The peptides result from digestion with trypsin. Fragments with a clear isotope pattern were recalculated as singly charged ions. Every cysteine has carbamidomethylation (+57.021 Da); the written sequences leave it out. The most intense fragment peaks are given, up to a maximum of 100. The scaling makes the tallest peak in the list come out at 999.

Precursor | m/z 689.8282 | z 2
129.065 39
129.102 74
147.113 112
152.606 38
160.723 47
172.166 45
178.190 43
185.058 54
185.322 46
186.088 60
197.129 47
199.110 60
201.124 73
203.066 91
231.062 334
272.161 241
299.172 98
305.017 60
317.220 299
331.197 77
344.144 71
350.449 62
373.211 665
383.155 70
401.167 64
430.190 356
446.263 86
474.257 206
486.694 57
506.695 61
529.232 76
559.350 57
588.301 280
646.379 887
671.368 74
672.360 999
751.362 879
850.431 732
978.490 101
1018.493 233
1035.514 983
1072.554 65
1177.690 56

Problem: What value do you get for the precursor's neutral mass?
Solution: 1377.642 Da, from (m/z − 1.00728) × 2.

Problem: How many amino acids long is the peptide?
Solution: It contains 12 residues.

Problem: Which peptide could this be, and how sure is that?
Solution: DDLGQVYNTPEK
Certainty: almost certain
Next best: n/a

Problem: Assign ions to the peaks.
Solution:
m/z 147.113: y1
m/z 373.211: y3
m/z 474.257: y4
m/z 588.301: y5
m/z 751.362: y6
m/z 850.431: y7
m/z 978.490: y8
m/z 1035.514: y9
m/z 231.062: b2
m/z 344.144: b3
m/z 401.167: b4
m/z 529.232: b5
m/z 129.102: y1-H2O
m/z 1018.493: y9-NH3
m/z 383.155: b4-H2O
m/z 203.066: a2
m/z 186.088: internal GQ
m/z 199.110: internal TP
m/z 299.172: internal LGQ